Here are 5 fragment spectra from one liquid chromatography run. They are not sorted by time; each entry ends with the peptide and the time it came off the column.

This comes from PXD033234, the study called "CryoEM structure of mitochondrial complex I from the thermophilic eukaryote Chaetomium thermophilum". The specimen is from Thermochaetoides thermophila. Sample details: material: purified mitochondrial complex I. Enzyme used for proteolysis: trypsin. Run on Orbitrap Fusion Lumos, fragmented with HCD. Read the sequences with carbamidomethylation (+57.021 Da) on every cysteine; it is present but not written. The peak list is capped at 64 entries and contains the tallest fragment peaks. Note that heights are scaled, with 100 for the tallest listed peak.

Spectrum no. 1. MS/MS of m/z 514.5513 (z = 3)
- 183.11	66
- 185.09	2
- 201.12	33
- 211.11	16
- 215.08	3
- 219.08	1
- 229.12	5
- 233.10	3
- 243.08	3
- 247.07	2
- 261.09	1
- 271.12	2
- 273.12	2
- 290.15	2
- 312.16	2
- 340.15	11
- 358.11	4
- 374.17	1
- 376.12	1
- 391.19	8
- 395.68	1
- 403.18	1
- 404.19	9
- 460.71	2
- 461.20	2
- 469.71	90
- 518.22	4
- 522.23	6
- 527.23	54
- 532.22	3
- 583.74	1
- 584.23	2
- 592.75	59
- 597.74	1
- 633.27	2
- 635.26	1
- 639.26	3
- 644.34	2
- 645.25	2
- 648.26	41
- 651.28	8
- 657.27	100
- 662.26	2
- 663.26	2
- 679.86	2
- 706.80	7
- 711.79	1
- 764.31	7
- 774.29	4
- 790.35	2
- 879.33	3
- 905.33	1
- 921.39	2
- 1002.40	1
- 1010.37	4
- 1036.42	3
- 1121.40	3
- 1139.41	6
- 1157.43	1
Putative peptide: EVEMDMREMTDR
Est. probability: 99%
Matched peaks: 290.15 [y2]; 391.19 [y3]; 522.23 [y4]; 651.28 [y5]; 404.19 [y6(2+)]; 469.71 [y7(2+)]; 527.23 [y8(2+)]; 592.75 [y9(2+)]; 657.27 [y10(2+)]; 706.80 [y11(2+)]; 229.12 [b2]; 273.12 [y2-NH3]; 374.17 [y3-NH3]; 633.27 [y5-H2O]; 790.35 [y6-NH3]; 395.68 [y6-NH3(2+)]; 921.39 [y7-NH3]; 460.71 [y7-H2O(2+)]; 461.20 [y7-NH3(2+)]; 1036.42 [y8-NH3]; 518.22 [y8-H2O(2+)]; 583.74 [y9-H2O(2+)]; 584.23 [y9-NH3(2+)]; 648.26 [y10-H2O(2+)]; 211.11 [b2-H2O]; 340.15 [b3-H2O]; 1002.40 [b8-H2O]; 201.12 [a2]; 215.08 [internal-MT-H2O]; 219.08 [internal-MD-CO]; 233.10 [internal-MT]; 243.08 [internal-EM-H2O]; 247.07 [internal-MD]; 261.09 [internal-EM]; 358.11 [internal-EMD-H2O]; 376.12 [internal-EMD]; 403.18 [internal-DMR]; 532.22 [internal-DMRE]
RT: 32.0 min

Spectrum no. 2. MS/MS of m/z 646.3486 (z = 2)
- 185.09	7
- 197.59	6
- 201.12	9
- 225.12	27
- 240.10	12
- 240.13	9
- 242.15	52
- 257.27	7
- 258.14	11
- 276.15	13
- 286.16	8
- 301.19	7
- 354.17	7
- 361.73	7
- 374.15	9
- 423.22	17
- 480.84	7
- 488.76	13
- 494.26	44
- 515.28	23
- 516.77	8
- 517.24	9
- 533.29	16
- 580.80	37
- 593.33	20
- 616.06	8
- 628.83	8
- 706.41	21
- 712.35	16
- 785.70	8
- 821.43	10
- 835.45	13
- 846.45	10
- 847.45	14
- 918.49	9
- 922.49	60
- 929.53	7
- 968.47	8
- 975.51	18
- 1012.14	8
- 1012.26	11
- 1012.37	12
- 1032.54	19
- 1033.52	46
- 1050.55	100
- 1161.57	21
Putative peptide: IQQSELVAFEK
Est. probability: 99%
Matched peaks: 276.15 [y2]; 423.22 [y3]; 494.26 [y4]; 593.33 [y5]; 706.41 [y6]; 835.45 [y7]; 922.49 [y8]; 1050.55 [y9]; 242.15 [b2]; 258.14 [y2-H2O]; 1032.54 [y9-H2O]; 1033.52 [y9-NH3]; 516.77 [y9-H2O(2+)]; 1161.57 [y10-NH3]; 580.80 [y10-H2O(2+)]; 225.12 [b2-NH3]
RT: 35.8 min

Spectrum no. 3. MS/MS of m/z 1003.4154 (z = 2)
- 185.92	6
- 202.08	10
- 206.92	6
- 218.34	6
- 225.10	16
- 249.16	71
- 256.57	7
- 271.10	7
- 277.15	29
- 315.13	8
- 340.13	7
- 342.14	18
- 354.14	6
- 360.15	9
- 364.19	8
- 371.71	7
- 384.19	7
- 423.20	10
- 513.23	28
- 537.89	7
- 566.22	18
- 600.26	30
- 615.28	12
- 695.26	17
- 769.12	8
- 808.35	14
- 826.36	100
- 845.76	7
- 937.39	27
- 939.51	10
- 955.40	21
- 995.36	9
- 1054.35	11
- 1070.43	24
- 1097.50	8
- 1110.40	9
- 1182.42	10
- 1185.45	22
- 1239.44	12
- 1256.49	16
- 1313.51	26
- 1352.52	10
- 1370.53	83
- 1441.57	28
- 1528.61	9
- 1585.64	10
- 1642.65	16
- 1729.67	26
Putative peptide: LYSGGSAGGADDEPESHDEL
Est. probability: 99%
Matched peaks: 513.23 [y4]; 600.26 [y5]; 826.36 [y7]; 955.40 [y8]; 1070.43 [y9]; 1185.45 [y10]; 1256.49 [y11]; 1313.51 [y12]; 1370.53 [y13]; 1441.57 [y14]; 1528.61 [y15]; 1585.64 [y16]; 1642.65 [y17]; 1729.67 [y18]; 277.15 [b2]; 364.19 [b3]; 808.35 [y7-H2O]; 937.39 [y8-H2O]; 1352.52 [y13-H2O]; 249.16 [a2]; 202.08 [internal-SGG]; 225.10 [internal-SH]; 340.13 [internal-SHD]; 354.14 [internal-ESH]; 566.22 [internal-PESHD]; 695.26 [internal-PESHDE]
RT: 30.6 min

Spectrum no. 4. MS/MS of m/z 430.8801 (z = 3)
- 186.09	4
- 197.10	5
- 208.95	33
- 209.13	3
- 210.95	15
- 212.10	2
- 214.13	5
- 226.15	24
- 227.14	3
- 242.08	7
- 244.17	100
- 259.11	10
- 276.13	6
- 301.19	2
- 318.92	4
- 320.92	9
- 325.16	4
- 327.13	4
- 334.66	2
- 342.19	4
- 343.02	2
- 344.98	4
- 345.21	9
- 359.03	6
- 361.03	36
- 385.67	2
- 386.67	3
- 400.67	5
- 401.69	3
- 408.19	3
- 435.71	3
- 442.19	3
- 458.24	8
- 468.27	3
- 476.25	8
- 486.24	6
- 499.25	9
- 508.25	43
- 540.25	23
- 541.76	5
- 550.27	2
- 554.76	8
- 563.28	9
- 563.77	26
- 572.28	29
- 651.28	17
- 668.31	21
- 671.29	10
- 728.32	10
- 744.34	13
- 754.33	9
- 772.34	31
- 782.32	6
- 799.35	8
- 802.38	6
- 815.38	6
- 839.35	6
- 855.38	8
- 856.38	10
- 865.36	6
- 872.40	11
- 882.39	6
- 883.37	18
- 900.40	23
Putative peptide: FQGRPNDMTPK
Est. probability: 99%
Matched peaks: 244.17 [y2]; 345.21 [y3]; 476.25 [y4]; 802.38 [y7]; 401.69 [y7(2+)]; 508.25 [y9(2+)]; 572.28 [y10(2+)]; 276.13 [b2]; 815.38 [b7]; 408.19 [b7(2+)]; 226.15 [y2-H2O]; 227.14 [y2-NH3]; 458.24 [y4-H2O]; 499.25 [y9-H2O(2+)]; 563.28 [y10-H2O(2+)]; 563.77 [y10-NH3(2+)]; 259.11 [b2-NH3]; 327.13 [internal-PND]; 342.19 [internal-QGR]
RT: 23.6 min

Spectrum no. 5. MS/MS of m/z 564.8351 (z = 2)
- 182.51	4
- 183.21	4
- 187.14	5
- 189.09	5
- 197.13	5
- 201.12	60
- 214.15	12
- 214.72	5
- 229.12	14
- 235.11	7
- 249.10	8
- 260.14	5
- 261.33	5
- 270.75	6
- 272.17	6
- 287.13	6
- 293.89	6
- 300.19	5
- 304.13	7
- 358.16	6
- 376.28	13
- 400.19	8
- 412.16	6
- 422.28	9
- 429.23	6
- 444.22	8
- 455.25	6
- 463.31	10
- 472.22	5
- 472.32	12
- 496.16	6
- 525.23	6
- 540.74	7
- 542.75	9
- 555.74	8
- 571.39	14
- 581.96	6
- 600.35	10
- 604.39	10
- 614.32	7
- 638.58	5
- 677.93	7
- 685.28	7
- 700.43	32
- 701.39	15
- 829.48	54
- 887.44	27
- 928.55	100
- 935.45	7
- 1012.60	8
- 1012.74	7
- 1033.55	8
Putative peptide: TVVEEVVVVR
Est. probability: 99%
Matched peaks: 472.32 [y4]; 571.39 [y5]; 700.43 [y6]; 829.48 [y7]; 928.55 [y8]; 201.12 [b2]; 300.19 [b3]; 429.23 [b4]; 229.12 [internal-VE]; 358.16 [internal-VEE]
RT: 36.2 min